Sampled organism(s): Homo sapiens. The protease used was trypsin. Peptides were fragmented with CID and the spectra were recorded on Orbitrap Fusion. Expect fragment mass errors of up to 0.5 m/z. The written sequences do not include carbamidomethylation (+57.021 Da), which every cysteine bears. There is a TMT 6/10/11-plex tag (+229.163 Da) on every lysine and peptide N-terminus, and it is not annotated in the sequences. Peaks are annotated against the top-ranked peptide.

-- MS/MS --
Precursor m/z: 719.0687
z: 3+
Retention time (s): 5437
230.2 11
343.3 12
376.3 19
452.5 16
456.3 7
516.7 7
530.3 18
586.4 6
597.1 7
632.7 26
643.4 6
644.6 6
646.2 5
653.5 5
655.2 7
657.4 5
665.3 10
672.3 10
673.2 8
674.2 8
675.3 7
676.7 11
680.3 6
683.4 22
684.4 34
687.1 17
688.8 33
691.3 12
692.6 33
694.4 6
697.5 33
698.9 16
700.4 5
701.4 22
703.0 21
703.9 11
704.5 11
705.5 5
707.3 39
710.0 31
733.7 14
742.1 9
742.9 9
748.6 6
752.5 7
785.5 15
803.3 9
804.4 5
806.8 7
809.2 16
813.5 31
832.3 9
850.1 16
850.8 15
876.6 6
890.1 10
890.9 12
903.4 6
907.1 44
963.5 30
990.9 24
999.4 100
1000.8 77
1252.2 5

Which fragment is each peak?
{"376.3": "y1", "903.4": "y4", "452.5": "y4++", "597.1": "y6++", "742.9": "y8++", "806.8": "y9++", "850.8": "y10++", "907.1": "y11++", "343.3": "b1", "456.3": "b2", "672.3": "b4", "803.3": "b5", "963.5": "b6", "890.9": "b11++", "785.5": "b5-H2O", "653.5": "b9-H2O++", "703.0": "b10-H2O++", "733.7": "y2 or y8-H2O++", "804.4": "b5 iso1"}

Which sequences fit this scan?
1. LISEMCCEAVKK | confident, 99%

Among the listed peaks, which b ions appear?
b1, b2, b4, b5, b6 and b11.

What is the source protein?
Nucleolar complex protein 3 homolog (NOC3L, Q8WTT2), residues 376 to 387.

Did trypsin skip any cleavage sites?
1 altogether: after K11.